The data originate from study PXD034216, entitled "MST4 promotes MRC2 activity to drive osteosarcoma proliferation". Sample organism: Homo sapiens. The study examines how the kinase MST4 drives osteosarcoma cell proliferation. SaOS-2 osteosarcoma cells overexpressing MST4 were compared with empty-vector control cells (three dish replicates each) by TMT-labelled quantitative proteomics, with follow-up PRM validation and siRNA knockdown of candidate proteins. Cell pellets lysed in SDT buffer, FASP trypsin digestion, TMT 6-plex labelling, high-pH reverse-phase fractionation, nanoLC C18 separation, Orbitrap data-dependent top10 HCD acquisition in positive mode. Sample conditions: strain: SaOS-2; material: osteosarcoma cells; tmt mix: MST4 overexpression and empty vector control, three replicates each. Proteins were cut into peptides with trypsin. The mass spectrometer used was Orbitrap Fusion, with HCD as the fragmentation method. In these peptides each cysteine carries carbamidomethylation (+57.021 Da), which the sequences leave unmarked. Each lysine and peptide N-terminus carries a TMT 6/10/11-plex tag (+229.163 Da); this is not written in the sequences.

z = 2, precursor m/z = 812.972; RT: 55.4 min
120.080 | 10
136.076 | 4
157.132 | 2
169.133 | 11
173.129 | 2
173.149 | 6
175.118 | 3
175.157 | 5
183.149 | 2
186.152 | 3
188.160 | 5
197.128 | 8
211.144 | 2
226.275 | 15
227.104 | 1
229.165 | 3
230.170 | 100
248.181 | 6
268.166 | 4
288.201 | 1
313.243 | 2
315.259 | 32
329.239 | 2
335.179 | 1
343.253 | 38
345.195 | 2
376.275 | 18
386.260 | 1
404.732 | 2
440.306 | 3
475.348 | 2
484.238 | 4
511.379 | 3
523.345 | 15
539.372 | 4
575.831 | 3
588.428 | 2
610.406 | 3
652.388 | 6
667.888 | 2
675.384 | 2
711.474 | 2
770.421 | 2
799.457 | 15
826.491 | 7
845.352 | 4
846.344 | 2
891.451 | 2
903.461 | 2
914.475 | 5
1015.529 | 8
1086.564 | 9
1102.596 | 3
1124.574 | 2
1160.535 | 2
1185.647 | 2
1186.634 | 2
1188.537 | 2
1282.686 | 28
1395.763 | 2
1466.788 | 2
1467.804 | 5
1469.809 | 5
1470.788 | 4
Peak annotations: 120.080 = Imm-F, 169.133 = internal-PV-CO, 197.128 = internal-PV, 230.170 = cleaved tag, 268.166 = internal-PVA, 315.259 = a1, 343.253 = b1, 376.275 = y1, 440.306 = b2, 484.238 = internal-PVATD, 511.379 = a3, 523.345 = y2, 539.372 = b3, 610.406 = b4, 652.388 = y3, 711.474 = b5, 799.457 = y4, 826.491 = b6, 914.475 = y5, 1015.529 = y6, 1086.564 = y7, 1102.596 = b8, 1185.647 = y8, 1282.686 = y9
Peptide call: LPVATDFEFK (confident, 99%)
Chemical formula: C72[13C]8H123N13[15N]2O20
Monoisotopic mass: 1623.9278 Da
Matched intensity: 74%
Cleavages seen: 9 of 9
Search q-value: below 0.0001
Protein: Constitutive coactivator of peroxisome proliferator-activated receptor gamma (FAM120B, Q96EK7)
Measured neutral mass: 1623.929 Da
Stretches of unproven order: none